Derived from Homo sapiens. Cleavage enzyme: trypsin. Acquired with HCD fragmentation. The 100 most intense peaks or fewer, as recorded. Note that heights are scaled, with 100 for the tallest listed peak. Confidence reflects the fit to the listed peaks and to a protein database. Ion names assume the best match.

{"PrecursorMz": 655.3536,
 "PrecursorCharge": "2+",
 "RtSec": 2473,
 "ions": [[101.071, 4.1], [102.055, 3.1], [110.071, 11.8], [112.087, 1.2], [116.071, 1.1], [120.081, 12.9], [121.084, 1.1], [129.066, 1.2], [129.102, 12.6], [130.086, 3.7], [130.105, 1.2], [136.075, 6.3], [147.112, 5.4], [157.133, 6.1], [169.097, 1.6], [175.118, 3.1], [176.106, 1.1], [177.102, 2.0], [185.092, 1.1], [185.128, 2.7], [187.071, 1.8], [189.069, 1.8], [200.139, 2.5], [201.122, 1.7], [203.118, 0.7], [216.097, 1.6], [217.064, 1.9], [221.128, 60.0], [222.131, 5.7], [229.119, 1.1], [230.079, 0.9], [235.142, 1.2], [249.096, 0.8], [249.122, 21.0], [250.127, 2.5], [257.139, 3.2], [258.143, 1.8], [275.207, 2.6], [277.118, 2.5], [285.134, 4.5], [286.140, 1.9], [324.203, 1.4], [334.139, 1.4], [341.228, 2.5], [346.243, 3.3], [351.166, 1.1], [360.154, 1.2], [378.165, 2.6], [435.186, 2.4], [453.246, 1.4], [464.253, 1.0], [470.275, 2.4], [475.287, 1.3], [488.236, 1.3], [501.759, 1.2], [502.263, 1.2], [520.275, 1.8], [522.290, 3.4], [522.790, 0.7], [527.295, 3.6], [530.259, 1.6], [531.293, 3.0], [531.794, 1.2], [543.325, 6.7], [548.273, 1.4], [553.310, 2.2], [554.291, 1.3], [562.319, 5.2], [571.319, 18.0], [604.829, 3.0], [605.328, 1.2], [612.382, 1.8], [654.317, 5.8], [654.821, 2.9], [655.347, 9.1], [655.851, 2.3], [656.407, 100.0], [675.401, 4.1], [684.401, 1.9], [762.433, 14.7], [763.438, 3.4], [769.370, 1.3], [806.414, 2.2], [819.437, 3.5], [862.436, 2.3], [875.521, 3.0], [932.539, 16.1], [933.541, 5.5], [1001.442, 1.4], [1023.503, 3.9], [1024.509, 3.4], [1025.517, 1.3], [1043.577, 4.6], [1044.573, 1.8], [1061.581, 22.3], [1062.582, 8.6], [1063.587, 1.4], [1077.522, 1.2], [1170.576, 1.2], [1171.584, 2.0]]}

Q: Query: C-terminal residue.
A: Lysine, written K.

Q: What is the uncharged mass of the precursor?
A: (m/z − 1.00728) × 2 = 1308.693 Da.

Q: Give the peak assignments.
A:
m/z 221.13: a2
m/z 1061.58: y10
m/z 249.12: b2
m/z 932.54: y9
m/z 762.43: y7
m/z 120.08: imm(F)
m/z 129.10: y1-H2O
m/z 1062.58: y10 isotope
m/z 222.13: a2 isotope
m/z 933.54: y9 isotope
m/z 147.11: y1
m/z 562.32: y5
m/z 1043.58: y10-H2O
m/z 675.40: y6
m/z 130.09: y1-NH3
m/z 763.44: y7 isotope
m/z 522.29: y10-H2O^2
m/z 346.24: y3
m/z 102.06: imm(E)
m/z 604.83: y11^2
m/z 875.52: y8
m/z 531.29: y10^2
m/z 378.17: b3
m/z 275.21: y2
m/z 250.13: b2 isotope
m/z 200.14: internal-AK
m/z 277.12: internal-FE
m/z 435.19: b4
m/z 520.28: a5
m/z 258.14: internal-GLS
m/z 1044.57: y10-H2O isotope
m/z 187.07: internal-EG
m/z 201.12: internal-LS
m/z 530.26: b5-H2O
m/z 334.14: internal-FEG
m/z 1063.59: y10 2nd isotope
m/z 548.27: b5
m/z 475.29: y4
m/z 531.79: y10^2 isotope
m/z 360.15: b3-H2O
m/z 605.33: y11^2 isotope
m/z 130.11: y1-H2O isotope
m/z 121.08: imm(F) isotope
m/z 522.79: y10-H2O^2 isotope

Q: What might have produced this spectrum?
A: TFEGLSLSEAKK
Confidence: confident, 99%
Also possible: none

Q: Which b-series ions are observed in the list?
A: b2, b3, b4 and b5.

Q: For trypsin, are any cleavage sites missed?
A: Yes, 1: after K11.